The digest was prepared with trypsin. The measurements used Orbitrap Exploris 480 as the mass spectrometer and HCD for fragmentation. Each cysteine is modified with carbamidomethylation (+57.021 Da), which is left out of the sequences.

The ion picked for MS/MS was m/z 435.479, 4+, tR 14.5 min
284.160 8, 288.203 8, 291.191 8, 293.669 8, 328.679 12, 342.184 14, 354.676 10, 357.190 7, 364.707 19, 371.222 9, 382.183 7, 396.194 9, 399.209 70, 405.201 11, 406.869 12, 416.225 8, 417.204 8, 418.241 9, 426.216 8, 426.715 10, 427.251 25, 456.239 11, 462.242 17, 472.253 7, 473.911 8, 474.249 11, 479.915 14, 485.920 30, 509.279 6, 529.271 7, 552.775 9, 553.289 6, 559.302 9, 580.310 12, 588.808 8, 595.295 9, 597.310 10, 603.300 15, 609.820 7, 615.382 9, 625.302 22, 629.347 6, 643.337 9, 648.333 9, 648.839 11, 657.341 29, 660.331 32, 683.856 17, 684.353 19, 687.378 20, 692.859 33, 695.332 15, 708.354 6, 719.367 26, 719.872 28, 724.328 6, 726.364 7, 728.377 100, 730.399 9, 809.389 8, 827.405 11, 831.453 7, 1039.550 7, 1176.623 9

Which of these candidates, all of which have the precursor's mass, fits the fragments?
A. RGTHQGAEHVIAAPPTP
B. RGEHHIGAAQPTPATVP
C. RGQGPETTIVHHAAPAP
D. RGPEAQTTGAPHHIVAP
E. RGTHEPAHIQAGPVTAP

Chosen: C (RGQGPETTIVHHAAPAP).

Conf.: very high, 99%
What each peak is:
b14 2+: 728.377
b4: 399.209
b13 2+: 692.859
b14 3+: 485.920
b12 2+: 657.341
b14-NH3 2+: 719.872
b14-H2O 2+: 719.367
b6: 625.302
b13-NH3 2+: 684.353
b13 3+: 462.242
b13-H2O 2+: 683.856
b3: 342.184
b8-H2O 2+: 405.201
b8: 827.405
b12-H2O 2+ 13C: 648.839
a6: 597.310
b7-H2O 2+: 354.676
b12-H2O 2+: 648.333
b11: 1176.623
y3: 284.160
b11 2+: 588.808
b8-H2O: 809.389
b7: 726.364
b4-NH3: 382.183
b10: 1039.550
b7-H2O: 708.354